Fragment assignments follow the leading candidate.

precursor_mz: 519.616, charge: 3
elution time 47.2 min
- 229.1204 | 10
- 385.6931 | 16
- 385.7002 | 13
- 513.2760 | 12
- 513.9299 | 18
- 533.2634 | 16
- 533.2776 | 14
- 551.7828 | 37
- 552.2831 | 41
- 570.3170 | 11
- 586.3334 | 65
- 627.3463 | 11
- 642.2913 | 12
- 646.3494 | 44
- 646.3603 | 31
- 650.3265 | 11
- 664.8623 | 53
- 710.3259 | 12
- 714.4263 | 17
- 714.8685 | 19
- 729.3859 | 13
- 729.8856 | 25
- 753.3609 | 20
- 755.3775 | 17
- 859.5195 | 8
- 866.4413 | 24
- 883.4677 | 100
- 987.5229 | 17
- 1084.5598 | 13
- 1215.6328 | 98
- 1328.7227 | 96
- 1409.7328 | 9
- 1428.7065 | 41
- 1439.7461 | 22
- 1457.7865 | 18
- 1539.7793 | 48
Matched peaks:
586.3334: y6
714.4263: y7
987.5229: y10
551.7828: y11 2+
1215.6328: y12
1328.7227: y13
664.8623: y13 2+
1457.7865: y14
729.3859: y14 2+
229.1204: b2
570.3170: b5
883.4677: y9-NH3
1084.5598: y11-H2O
1439.7461: y14-H2O
513.9299: precursor-NH3 3+
552.2831: y11 2+ isotope
Call: VELIDSADKPGVTGR
Posterior probability: 0.99
Mods: none | Chemical formula: C66H113N19O24 | Theoretical neutral mass: 1555.8206 Da | Bond coverage: 7 of 14 | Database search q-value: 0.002 | Neutral mass: 1555.826 Da

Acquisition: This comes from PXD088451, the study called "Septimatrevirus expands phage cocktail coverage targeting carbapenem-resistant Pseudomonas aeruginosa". Proteins were digested with trypsin. Instrument used: timsTOF HT.